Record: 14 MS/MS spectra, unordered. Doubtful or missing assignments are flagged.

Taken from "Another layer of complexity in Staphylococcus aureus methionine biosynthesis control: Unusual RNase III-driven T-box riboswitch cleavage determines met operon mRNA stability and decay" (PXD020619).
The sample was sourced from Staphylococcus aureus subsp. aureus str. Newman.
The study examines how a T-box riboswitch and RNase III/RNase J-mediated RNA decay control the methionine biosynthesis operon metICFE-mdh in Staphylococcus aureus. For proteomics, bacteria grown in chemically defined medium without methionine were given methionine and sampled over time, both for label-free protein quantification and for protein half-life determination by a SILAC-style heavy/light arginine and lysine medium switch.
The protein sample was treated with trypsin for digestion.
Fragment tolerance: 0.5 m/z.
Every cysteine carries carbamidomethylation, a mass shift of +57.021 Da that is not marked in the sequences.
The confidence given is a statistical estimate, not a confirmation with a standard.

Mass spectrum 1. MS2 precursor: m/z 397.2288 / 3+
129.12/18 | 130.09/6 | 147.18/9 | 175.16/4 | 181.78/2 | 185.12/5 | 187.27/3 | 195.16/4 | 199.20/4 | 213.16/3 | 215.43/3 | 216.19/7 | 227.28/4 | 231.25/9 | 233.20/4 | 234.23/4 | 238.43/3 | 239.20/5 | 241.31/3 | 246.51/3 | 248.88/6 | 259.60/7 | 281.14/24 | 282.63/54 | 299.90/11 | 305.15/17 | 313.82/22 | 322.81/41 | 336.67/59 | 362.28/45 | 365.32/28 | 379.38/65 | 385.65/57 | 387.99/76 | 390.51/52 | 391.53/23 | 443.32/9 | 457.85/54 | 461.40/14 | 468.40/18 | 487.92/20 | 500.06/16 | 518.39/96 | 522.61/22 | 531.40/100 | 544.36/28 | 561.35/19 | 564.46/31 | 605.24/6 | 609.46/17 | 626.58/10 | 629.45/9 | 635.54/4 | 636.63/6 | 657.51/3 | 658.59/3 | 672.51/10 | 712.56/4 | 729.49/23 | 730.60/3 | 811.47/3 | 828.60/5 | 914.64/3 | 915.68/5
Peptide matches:
#1 [Delta:H(2)C(2)]-VRDFQGVSKK (tentative, 50%)
#2 something else (tentative, 50%)
Labelled peaks: {"y1 +K": 147.18, "y3 +SK": 362.28, "y3 2+": 181.78, "y4 +V": 461.40, "y4 2+": 231.25, "y5 +G": 518.39, "b3 2+ +[Delta:H(2)C(2)]-VRD": 199.20, "b4 +F": 544.36, "b5 +Q": 672.51, "b5 2+": 336.67, "b6 +G": 729.49, "b6 2+": 365.32, "b7 +V": 828.60, "b9 2+ +SK": 522.61, "y1-H2O": 129.12, "y4-H2O": 443.32, "y6-NH3": 629.45, "b7-NH3": 811.47, "b6 isotope": 730.60}

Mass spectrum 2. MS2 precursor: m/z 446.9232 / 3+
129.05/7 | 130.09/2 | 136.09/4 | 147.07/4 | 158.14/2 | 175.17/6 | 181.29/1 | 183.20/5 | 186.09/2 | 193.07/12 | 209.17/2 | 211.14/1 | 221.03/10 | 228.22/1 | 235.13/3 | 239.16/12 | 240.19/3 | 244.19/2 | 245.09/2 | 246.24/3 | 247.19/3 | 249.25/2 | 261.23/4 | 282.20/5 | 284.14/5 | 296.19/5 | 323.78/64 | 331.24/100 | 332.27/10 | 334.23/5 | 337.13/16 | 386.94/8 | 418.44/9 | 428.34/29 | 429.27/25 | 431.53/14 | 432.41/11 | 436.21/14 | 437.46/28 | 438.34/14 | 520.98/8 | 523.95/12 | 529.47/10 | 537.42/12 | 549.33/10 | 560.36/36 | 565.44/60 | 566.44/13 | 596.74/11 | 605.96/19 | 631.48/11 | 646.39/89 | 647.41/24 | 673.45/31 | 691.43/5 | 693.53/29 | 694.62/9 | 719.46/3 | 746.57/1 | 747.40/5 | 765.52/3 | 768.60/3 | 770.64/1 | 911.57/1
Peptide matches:
#1 [Delta:H(2)C(2)]-VRPSVKPICEK (good, 85%)
#2 something else (speculative, 15%)
Matched intensity: 47%
Backbone bonds with an ion: 7 of 10
Protein match: Large ribosomal subunit protein bL36 (rpmJ, A6QJ69)
Order taken from the database: V1-R2, P3-S4, C9-E10
Labelled peaks: {"y1 +K": 147.07, "y3 +CE": 436.21, "y4 +I": 549.33, "y5 +P": 646.39, "y5 2+": 323.78, "y7 2+ +VK": 437.46, "y9 2+ +PS": 529.47, "b2 +[Delta:H(2)C(2)]-VR": 282.20, "b5 +PSV": 565.44, "b6 +K": 693.53, "b10 2+": 596.74, "y7-H2O 2+": 428.34, "b7-H2O 2+": 386.94, "b5 isotope": 566.44, "y5 isotope": 647.41, "b6 isotope": 694.62}

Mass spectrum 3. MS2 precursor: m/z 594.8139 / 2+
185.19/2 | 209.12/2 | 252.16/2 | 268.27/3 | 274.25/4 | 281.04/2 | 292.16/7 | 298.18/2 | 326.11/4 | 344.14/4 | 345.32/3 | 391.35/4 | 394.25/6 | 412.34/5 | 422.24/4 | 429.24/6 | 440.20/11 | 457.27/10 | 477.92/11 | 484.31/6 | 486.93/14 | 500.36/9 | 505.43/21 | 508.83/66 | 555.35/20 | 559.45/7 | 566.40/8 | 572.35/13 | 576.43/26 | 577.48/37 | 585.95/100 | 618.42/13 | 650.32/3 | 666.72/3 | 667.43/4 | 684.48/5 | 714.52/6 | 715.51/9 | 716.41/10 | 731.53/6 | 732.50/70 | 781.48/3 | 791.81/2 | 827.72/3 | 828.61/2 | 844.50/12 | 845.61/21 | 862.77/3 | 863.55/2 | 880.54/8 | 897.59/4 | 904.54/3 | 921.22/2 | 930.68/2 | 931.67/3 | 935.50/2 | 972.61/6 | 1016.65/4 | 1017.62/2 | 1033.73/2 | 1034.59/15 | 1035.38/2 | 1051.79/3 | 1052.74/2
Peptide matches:
#1 GDGNINLNVHK[Label:13C(6)15N(2)] (firm, 99%)
Matched intensity: 61%
Backbone bonds with an ion: 9 of 10
Protein match: DUF5067 domain-containing protein (NWMN_0753, A0A0H3K6U8)
Order taken from the database: G3-N4
Labelled peaks: {"y2 +HK[Label:13C(6)15N(2)]": 292.16, "y3 +V": 391.35, "y4 +N": 505.43, "y5 +L": 618.42, "y6 +N": 732.50, "y7 +I": 845.61, "y9 2+ +GN": 508.83, "y10 2+ +D": 566.40, "b4": 344.14, "b5 +I": 457.27, "b7 +NL": 684.48, "b9 +NV": 897.59, "b10 +H": 1034.59, "y2-H2O": 274.25, "y6-H2O": 714.52, "y6-NH3": 715.51, "b4-H2O": 326.11, "b5-NH3": 440.20, "b7-NH3": 667.43, "b8-NH3": 781.48, "b9-NH3": 880.54, "a5": 429.24, "prec-H2O 2+": 585.95}

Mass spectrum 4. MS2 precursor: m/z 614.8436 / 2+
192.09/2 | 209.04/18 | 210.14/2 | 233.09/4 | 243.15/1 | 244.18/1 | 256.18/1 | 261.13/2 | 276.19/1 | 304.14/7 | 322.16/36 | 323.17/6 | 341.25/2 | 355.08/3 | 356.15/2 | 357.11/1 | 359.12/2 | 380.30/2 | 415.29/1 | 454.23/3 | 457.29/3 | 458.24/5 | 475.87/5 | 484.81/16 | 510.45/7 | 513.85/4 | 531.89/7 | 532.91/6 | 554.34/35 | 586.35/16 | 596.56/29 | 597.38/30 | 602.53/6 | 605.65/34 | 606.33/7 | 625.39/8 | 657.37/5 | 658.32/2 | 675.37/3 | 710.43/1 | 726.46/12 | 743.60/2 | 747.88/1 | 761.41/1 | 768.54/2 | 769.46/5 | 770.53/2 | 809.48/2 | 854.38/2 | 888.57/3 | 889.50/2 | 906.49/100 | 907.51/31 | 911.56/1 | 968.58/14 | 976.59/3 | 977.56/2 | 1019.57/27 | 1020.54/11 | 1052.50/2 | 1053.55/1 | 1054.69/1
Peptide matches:
#1 FIGGQTAPPGKR (firm, 99%)
Matched intensity: 28%
Backbone bonds with an ion: 6 of 11
Protein match: Succinate--CoA ligase [ADP-forming] subunit alpha (sucD, P66866)
Specificity: one end was not made by the enzyme
Order taken from the database: F1-I2, P9-R12
Labelled peaks: {"y4": 457.29, "y5 +P": 554.34, "y6 +A": 625.39, "y7 +T": 726.46, "y8 +Q": 854.38, "y10 +GG": 968.58, "y10 2+": 484.81, "b2 +FI": 261.13, "b7": 675.37, "b6-H2O": 586.35, "b7-H2O": 657.37, "a2": 233.09, "prec-H2O 2+": 605.65}

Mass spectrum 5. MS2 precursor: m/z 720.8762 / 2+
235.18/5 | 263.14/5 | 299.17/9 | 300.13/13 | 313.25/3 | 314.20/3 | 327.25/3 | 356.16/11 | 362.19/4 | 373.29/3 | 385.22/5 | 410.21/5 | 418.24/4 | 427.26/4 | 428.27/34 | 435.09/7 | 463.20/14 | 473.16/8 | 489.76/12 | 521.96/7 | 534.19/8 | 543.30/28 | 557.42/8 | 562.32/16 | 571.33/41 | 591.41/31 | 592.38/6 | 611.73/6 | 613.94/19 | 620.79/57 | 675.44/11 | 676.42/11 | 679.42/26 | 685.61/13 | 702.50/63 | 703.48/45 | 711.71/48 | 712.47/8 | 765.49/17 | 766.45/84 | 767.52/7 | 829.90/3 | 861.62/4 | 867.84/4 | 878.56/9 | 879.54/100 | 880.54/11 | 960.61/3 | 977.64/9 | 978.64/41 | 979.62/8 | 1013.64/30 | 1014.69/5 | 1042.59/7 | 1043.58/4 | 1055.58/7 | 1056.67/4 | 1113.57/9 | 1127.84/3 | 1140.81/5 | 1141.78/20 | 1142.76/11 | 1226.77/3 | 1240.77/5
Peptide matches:
#1 AEVYVLSK[Label:13C(6)15N(2)]DEGGR[Label:13C(6)15N(4)] (firm, 99%)
Matched intensity: 63%
Backbone bonds with an ion: 10 of 12
Protein match: Elongation factor Tu (tuf, A6QEK0)
Order taken from the database: G11-R13
Labelled peaks: {"y3 +GGR[Label:13C(6)15N(4)]": 299.17, "y4 +E": 428.27, "y5 +D": 543.30, "y6 +K[Label:13C(6)15N(2)]": 679.42, "y7 +S": 766.45, "y8 +L": 879.54, "y9 +V": 978.64, "y9 2+": 489.76, "y10 +Y": 1141.78, "y10 2+": 571.33, "y11 +V": 1240.77, "y11 2+": 620.79, "y12 2+ +E": 685.61, "b3 +AEV": 300.13, "b4 +Y": 463.20, "b5 +V": 562.32, "b6 +L": 675.44, "b9 +SK[Label:13C(6)15N(2)]D": 1013.64, "y4-H2O": 410.21, "y8-H2O": 861.62, "y9-H2O": 960.61, "prec-H2O 2+": 711.71, "y7 isotope": 767.52, "y9 isotope": 979.62, "b9 isotope": 1014.69, "y10 isotope": 1142.76}

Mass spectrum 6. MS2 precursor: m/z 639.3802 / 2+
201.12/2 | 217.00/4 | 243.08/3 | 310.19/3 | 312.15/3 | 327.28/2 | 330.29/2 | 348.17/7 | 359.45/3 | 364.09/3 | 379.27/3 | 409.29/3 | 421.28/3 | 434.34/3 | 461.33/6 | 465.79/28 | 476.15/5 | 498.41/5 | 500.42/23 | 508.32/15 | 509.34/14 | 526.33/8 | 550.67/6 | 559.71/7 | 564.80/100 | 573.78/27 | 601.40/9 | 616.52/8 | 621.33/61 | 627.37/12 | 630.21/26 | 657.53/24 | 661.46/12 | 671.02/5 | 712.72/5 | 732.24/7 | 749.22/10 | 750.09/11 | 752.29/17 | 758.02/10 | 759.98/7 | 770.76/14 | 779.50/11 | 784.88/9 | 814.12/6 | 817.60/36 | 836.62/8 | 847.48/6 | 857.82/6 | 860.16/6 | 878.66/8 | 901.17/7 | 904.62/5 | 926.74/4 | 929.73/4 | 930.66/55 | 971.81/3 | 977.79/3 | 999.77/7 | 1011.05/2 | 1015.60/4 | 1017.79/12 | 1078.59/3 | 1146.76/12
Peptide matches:
#1 R[Label:13C(6)15N(4)]PMIIPVISEI (firm, 99%)
Matched intensity: 34%
Backbone bonds with an ion: 6 of 10
Protein match: Ribonuclease J 2 (rnj2, Q99UJ7)
Order taken from the database: R1-I4, P6-V7
Labelled peaks: {"y3 +SEI": 348.17, "y4 +I": 461.33, "y6 +PV": 657.53, "y7 +I": 770.76, "b4": 508.32, "b5 +I": 621.33, "b7 +PV": 817.60, "b8 +I": 930.66, "b9 +S": 1017.79, "b10 +E": 1146.76, "y3-H2O": 330.29, "b9-H2O": 999.77}

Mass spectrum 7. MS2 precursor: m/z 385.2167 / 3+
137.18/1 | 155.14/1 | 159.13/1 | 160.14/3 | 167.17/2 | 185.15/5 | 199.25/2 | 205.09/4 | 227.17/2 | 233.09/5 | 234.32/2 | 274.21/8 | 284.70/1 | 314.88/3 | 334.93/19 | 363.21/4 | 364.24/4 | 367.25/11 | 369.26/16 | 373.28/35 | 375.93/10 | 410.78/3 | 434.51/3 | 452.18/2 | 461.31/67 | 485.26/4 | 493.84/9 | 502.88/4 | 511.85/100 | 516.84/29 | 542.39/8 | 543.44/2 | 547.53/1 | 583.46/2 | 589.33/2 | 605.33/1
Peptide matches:
#1 MTTSGEIIR[Label:13C(6)15N(4)]K[Label:13C(6)15N(2)] (firm, 99%)
Matched intensity: 53%
Backbone bonds with an ion: 5 of 9
Protein match: ribonucleoside-diphosphate reductase (nrdF, A0A0H3K6R4)
Order taken from the database: G5-I7, I8-K10
Labelled peaks: {"y3 +IR[Label:13C(6)15N(4)]K[Label:13C(6)15N(2)]": 434.51, "y6 2+ +GEI": 367.25, "y7 2+ +S": 410.78, "y8 2+ +T": 461.31, "y9 2+ +T": 511.85, "b2 +MT": 233.09, "y9-H2O 2+": 502.88, "a2": 205.09}

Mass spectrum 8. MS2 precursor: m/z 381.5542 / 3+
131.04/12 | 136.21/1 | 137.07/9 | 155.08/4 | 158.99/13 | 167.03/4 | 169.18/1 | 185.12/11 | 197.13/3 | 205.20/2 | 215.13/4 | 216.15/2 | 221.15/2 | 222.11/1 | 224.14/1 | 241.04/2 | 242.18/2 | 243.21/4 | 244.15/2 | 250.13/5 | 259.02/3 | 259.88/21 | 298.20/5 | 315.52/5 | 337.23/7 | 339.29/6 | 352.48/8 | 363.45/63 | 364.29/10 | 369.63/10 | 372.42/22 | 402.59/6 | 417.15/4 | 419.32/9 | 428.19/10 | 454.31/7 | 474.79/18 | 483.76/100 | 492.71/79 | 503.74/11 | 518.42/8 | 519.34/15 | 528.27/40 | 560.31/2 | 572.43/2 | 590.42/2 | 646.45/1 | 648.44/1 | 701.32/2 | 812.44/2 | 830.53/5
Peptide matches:
#1 SAEEK[Label:13C(6)15N(2)]K[Label:13C(6)15N(2)]DALK[Label:13C(6)15N(2)] (firm, 99%)
Matched intensity: 67%
Backbone bonds with an ion: 8 of 9
Protein match: Chaperone protein DnaK (dnaK, A6QHC3)
Order taken from the database: A8-L9
Labelled peaks: {"y1 +K[Label:13C(6)15N(2)]": 155.08, "y3 +AL": 339.29, "y4 +D": 454.31, "y5 +K[Label:13C(6)15N(2)]": 590.42, "y6 2+ +K[Label:13C(6)15N(2)]": 363.45, "y7 2+ +E": 428.19, "y8 2+ +E": 492.71, "y9 2+ +A": 528.27, "b2 +SA": 158.99, "b4 +EE": 417.15, "y1-H2O": 137.07, "y2-H2O": 250.13, "y5-H2O": 572.43, "y7-H2O 2+": 419.32, "y8-H2O 2+": 483.76, "y9-H2O 2+": 519.34, "a2": 131.04}

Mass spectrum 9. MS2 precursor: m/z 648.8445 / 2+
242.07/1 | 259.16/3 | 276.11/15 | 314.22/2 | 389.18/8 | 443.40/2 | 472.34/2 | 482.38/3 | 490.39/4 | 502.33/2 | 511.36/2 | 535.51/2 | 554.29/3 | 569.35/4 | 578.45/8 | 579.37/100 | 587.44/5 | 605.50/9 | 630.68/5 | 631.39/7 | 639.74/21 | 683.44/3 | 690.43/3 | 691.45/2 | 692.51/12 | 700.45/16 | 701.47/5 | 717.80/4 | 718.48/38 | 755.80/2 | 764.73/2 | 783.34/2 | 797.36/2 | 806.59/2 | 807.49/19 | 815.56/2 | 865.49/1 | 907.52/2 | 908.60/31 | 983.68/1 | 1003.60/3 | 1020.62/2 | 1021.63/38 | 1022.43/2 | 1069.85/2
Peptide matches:
#1 FQLTDIPPAER[Label:13C(6)15N(4)] (firm, 99%)
Matched intensity: 83%
Backbone bonds with an ion: 7 of 10
Protein match: Chaperone protein DnaK (dnaK, A6QHC3)
Order taken from the database: F1-Q2, P8-A9, E10-R11
Labelled peaks: {"y2 +ER[Label:13C(6)15N(4)]": 314.22, "y4 +PA": 482.38, "y5 +P": 579.37, "y6 +I": 692.51, "y7 +D": 807.49, "y8 +T": 908.60, "y9 +L": 1021.63, "b2 +FQ": 276.11, "b3 +L": 389.18, "b4 +T": 490.39, "b5 +D": 605.50, "b6 +I": 718.48, "b7 +P": 815.56, "y9-H2O": 1003.60, "y9-H2O 2+": 502.33, "b2-NH3": 259.16, "b4-H2O": 472.34, "b5-H2O": 587.44, "b6-H2O": 700.45, "a6": 690.43, "prec-H2O 2+": 639.74}

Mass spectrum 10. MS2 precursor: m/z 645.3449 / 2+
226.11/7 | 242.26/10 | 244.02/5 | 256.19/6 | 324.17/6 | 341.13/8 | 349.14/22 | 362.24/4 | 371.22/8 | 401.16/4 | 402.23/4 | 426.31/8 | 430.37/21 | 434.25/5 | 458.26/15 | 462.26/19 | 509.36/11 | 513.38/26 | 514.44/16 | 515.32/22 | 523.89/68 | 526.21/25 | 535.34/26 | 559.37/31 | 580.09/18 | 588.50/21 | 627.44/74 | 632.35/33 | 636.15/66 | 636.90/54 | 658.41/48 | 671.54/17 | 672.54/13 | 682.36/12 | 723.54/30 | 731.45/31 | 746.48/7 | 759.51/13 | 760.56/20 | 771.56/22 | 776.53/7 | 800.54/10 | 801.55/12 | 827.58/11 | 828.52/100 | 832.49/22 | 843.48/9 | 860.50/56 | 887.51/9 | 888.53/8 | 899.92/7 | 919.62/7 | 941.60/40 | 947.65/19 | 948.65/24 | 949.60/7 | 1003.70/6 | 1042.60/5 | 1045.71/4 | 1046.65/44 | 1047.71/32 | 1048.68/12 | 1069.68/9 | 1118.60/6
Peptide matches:
#1 GYQLGIVTSDTK[Label:13C(6)15N(2)] (firm, 99%)
Matched intensity: 39%
Backbone bonds with an ion: 9 of 11
Protein match: Haloacid dehalogenase-like hydrolase (NWMN_0517, A0A0H3K6G3)
Order taken from the database: G1-Y2, T11-K12
Labelled peaks: {"y2 +TK[Label:13C(6)15N(2)]": 256.19, "y3 +D": 371.22, "y4 +S": 458.26, "y5 +T": 559.37, "y6 +V": 658.41, "y7 +I": 771.56, "y8 +G": 828.52, "y9 +L": 941.60, "y10 +Q": 1069.68, "y10 2+": 535.34, "b3 +GYQ": 349.14, "b4 +L": 462.26, "b6 +GI": 632.35, "b7 +V": 731.45, "b8 +T": 832.49, "b9 +S": 919.62, "b11-NH3": 1118.60, "a4": 434.25, "prec-H2O 2+": 636.15}

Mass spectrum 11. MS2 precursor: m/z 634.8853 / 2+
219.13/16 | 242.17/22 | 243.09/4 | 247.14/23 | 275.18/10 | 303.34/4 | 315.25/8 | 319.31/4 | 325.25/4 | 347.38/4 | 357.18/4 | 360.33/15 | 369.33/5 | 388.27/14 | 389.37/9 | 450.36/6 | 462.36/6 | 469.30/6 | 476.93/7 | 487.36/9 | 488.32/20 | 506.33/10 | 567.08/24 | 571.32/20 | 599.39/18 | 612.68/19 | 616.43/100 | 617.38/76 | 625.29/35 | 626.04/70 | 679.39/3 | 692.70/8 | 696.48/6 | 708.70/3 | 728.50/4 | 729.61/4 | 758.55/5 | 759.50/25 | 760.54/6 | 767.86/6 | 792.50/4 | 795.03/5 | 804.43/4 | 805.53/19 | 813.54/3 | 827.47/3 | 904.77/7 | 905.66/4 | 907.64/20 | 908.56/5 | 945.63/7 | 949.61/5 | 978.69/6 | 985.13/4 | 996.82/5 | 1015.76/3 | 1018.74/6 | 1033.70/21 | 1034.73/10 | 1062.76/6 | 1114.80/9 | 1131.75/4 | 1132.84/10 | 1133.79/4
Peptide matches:
#1 K[Label:13C(6)15N(2)]VEVINTDAK[Label:13C(6)15N(2)]K[Label:13C(6)15N(2)] (firm, 99%)
Matched intensity: 29%
Backbone bonds with an ion: 8 of 10
Protein match: Uncharacterized protein (NWMN_1323, A0A0H3K8I5)
Order taken from the database: I5-T7
Labelled peaks: {"y7": 805.53, "y8 +V": 904.77, "y9 +E": 1033.70, "y10 +V": 1132.84, "y10 2+": 567.08, "b7": 792.50, "b8 +D": 907.64, "b9 +A": 978.69, "b10 +K[Label:13C(6)15N(2)]": 1114.80, "y9-H2O": 1015.76, "b2-NH3": 219.13, "b3-H2O": 347.38, "prec-H2O 2+": 626.04, "y8 isotope": 905.66, "b8 isotope": 908.56, "y9 isotope": 1034.73, "y10 isotope": 1133.79}

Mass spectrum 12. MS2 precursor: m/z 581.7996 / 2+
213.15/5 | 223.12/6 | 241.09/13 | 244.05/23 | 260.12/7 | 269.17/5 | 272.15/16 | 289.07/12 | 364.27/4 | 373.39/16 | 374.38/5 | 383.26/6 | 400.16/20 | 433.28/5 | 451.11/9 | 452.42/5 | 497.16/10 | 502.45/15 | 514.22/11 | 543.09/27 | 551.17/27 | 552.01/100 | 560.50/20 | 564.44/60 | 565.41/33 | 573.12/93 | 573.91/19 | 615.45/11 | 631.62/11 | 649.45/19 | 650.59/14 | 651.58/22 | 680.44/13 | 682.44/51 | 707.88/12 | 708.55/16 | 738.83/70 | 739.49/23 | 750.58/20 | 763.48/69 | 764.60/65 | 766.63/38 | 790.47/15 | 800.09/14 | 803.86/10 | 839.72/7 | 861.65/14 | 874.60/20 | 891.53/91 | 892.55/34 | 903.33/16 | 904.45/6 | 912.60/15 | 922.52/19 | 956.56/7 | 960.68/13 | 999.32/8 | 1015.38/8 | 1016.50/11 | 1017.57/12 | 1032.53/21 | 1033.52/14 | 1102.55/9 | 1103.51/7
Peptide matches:
#1 [Delta:H(2)C(2)]-NMQNFELLK (fair, 80%)
#2 something else (speculative, 20%)
Labelled peaks: {"y2 +LK": 260.12, "y3 +L": 373.39, "y4 +E": 502.45, "y5 +F": 649.45, "y6 +N": 763.48, "y7 +Q": 891.53, "b2 +[Delta:H(2)C(2)]-NM": 272.15, "b3 +Q": 400.16, "b4 +N": 514.22, "b6 +FE": 790.47, "b7 +L": 903.33, "b8 +L": 1016.50, "b3-NH3": 383.26, "b4-NH3": 497.16, "a2": 244.05, "prec-H2O 2+": 573.12, "y3 isotope": 374.38, "y7 isotope": 892.55, "b7 isotope": 904.45}

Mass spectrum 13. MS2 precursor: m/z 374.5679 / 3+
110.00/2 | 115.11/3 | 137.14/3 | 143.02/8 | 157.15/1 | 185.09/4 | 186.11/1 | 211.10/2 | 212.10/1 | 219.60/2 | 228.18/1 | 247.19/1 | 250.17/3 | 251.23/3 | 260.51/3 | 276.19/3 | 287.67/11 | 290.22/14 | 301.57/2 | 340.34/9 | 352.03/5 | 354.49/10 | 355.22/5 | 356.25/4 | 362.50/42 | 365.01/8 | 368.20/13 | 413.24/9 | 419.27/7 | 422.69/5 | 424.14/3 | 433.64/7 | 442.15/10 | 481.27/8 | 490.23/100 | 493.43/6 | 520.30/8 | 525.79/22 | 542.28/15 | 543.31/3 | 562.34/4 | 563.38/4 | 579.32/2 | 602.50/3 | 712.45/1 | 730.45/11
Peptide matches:
#1 AAIK[Label:13C(6)15N(2)]PITTYK[Label:13C(6)15N(2)] (firm, 99%)
Matched intensity: 44%
Backbone bonds with an ion: 5 of 9
Protein match: 3-isopropylmalate dehydratase small subunit (leuD, A6QIQ6)
Order taken from the database: I3-K4, P5-I6, T8-K10
Labelled peaks: {"y3 +TYK[Label:13C(6)15N(2)]": 419.27, "y4 +T": 520.30, "y6 +PI": 730.45, "y8 2+ +IK[Label:13C(6)15N(2)]": 490.23, "y9 2+ +A": 525.79, "b2 +AA": 143.02, "b6": 602.50, "y1-H2O": 137.14, "y8-H2O 2+": 481.27, "a2": 115.11}

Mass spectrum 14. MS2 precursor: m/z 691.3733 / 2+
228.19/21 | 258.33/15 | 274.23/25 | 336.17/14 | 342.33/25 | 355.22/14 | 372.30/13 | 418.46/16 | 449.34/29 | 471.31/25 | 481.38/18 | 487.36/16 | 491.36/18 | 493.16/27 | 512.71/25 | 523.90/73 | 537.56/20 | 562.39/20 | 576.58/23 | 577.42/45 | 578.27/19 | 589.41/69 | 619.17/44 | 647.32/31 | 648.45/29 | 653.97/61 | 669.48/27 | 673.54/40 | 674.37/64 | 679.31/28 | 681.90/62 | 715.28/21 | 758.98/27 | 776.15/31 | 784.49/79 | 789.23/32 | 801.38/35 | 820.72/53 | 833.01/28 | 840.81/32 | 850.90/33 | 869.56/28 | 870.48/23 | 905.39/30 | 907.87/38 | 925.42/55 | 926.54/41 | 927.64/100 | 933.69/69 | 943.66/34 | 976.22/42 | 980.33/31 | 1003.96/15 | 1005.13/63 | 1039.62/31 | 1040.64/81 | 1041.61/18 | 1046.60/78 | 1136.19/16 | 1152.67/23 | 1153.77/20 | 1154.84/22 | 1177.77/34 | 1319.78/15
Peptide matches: no reliable match